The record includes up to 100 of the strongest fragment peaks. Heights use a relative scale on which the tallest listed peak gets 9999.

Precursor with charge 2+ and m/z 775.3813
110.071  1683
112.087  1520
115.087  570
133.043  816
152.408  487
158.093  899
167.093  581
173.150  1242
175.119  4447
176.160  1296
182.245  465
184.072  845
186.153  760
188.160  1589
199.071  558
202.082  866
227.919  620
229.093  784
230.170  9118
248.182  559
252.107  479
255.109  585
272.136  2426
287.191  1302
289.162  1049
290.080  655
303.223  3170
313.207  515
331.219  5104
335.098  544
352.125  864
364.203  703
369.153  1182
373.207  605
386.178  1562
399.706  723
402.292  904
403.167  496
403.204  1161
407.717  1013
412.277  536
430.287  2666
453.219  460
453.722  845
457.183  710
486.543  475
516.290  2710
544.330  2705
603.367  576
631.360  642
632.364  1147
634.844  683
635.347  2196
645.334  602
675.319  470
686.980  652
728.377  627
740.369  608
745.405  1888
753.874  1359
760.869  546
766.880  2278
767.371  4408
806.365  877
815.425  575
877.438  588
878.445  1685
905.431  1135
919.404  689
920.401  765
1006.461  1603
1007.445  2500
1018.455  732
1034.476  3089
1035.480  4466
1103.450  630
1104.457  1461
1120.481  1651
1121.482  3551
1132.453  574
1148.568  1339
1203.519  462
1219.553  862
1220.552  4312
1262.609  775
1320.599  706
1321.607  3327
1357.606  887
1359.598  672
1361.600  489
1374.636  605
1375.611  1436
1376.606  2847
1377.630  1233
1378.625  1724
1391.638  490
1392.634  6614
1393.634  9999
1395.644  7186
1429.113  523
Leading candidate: (tmt)-TVNSNC(cam)EINNR (very high, 99%)
Modifications: a TMT 6/10/11-plex tag on the N-terminus and carbamidomethylation on C6
Formula: C58[13C]4H105N20[15N]O23S
Theoretical neutral mass: 1548.7517 Da
Precursor error: -2.4 ppm
Explained intensity: 35%
Species: Homo sapiens
Measured neutral mass: 1548.748 Da
Order not shown by the fragments: none
Annotated peaks:
| m/z | ion |
|---|---|
| 112.087 | imm R-NH3 |
| 133.043 | imm C(cam) |
| 158.093 | y1-NH3 |
| 175.119 | y1 |
| 230.170 | whole tag |
| 272.136 | y2-NH3 |
| 289.162 | y2 |
| 303.223 | a1 |
| 331.219 | b1 |
| 386.178 | y3-NH3 |
| 402.292 | a2 |
| 403.167 | internal-C(cam)EI |
| 403.204 | y3 |
| 412.277 | b2-H2O |
| 430.287 | b2 |
| 516.290 | y4 |
| 544.330 | b3 |
| 603.367 | a4 |
| 631.360 | b4 |
| 645.334 | y5 |
| 728.377 | b5-NH3 |
| 745.405 | b5 |
| 877.438 | a6 |
| 905.431 | b6 |
| 919.404 | y7 |
| 920.401 | y7+i |
| 1034.476 | b7 |
| 1103.450 | y9-NH3 |
| 1120.481 | y9 |
| 1219.553 | y10 |

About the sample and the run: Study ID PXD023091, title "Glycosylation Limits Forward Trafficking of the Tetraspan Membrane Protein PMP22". Species sampled: Homo sapiens. The study asks how N-glycosylation and ER quality control factors limit plasma membrane trafficking of PMP22 and its Charcot-Marie-Tooth disease variants. Myc-tagged wild type, glycosylation-deficient N41Q and unstable L16P PMP22 were expressed in HEK293 cells and co-immunoprecipitated with anti-myc beads; interacting proteins were quantified by TMT 6-plex against mock (untagged) controls. Recorded for this sample: strain: HEK293; material: cell lysate; treatment: anti-myc co-immunoprecipitation (PMP22 bait); extract: anti-myc immunoprecipitate; method: TMT 6-plex, MudPIT LC-MS/MS. Enzyme used for proteolysis: trypsin. Acquired with HCD fragmentation.